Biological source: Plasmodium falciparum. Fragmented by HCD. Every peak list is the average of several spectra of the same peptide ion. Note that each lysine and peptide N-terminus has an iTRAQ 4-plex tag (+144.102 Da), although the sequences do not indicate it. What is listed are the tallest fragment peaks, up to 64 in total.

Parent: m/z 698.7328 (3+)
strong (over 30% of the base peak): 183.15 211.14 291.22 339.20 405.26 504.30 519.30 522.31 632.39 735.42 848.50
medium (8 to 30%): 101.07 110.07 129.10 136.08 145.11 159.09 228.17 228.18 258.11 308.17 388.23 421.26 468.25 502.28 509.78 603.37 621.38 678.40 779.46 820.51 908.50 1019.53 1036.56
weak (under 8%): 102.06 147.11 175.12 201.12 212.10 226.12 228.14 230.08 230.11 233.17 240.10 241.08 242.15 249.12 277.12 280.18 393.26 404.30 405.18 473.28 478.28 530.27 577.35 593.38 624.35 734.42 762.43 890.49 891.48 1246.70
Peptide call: YITVGGIPLQEFINNK 0.99
Calculated mass: 2093.1765 Da
Explained intensity: 88%
Cleavages seen: 14 of 15
Residues the ladder does not order: P8-L9
Labelled peaks: 291.22 = y1, 405.26 = y2, 519.30 = y3, 632.39 = y4, 779.46 = y5, 908.50 = y6, 1036.56 = y7, 1246.70 = y9, 308.17 = b1, 421.26 = b2, 522.31 = b3, 621.38 = b4, 678.40 = b5, 735.42 = b6, 848.50 = b7, 388.23 = y2-NH3, 502.28 = y3-NH3, 762.43 = y5-NH3, 890.49 = y6-H2O, 891.48 = y6-NH3, 1019.53 = y7-NH3, 509.78 = y7-H2O 2+, 504.30 = b3-H2O, 603.37 = b4-H2O, 280.18 = a1, 393.26 = a2, 593.38 = a4, 820.51 = a7, 183.15 = int. IP-CO, 201.12 = int. TV, 211.14 = int. IP, 228.14 = int. IN, 230.11 = int. QE-CO, 240.10 = int. QE-H2O, 242.15 = int. LQ, 249.12 = int. EF-CO, 258.11 = int. QE, 277.12 = int. EF, 339.20 = int. PLQ, 405.18 = int. QEF, 468.25 = int. PLQE, 101.07 = Q immonium, 102.06 = E immonium, 136.08 = Y immonium, 145.11 = whole tag